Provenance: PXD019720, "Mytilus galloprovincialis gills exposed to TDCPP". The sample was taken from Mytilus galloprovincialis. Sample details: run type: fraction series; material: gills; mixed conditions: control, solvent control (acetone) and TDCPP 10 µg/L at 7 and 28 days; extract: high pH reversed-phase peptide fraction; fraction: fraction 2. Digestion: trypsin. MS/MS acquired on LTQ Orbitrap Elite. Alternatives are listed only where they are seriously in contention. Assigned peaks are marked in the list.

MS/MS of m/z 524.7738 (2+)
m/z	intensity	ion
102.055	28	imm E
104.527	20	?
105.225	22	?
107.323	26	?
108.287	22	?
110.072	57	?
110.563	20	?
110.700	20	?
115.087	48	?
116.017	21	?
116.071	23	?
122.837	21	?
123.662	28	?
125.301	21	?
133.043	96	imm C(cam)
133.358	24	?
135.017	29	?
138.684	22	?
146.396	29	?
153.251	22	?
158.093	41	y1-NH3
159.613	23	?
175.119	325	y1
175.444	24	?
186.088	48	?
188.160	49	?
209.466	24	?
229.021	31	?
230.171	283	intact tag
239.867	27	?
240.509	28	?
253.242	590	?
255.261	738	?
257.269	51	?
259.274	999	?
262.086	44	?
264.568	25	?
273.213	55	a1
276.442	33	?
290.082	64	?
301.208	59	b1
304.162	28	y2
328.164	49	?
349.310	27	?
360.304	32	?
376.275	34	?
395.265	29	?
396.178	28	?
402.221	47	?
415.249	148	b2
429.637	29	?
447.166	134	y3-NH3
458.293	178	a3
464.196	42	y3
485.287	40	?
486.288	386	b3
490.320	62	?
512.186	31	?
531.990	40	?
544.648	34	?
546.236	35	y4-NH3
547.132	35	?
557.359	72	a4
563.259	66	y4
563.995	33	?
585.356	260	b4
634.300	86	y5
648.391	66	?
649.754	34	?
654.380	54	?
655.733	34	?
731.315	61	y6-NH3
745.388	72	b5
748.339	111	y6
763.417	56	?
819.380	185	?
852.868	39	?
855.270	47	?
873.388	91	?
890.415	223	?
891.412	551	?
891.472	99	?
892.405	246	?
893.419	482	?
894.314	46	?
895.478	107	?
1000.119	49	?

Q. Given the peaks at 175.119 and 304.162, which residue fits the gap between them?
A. The spacing of 129.043 matches glutamate (E), whose residue mass is 129.043.

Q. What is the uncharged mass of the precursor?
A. 1047.533 Da, i.e. (m/z − 1.00728) × 2.

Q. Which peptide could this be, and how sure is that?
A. (tmt)-ANAVC(cam)ER - firm

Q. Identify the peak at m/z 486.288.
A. At m/z 486.288 the ion is b3, which denotes the first 3 residues (ANA), charge 1+.

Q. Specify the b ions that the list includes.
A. b1, b2, b3, b4 and b5.

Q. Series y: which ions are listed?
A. y1, y2, y3, y4, y5 and y6.

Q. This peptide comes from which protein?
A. Phospholipase A2 (MGAL_10B092306A, A0A8B6BLZ3), residues 280 to 286.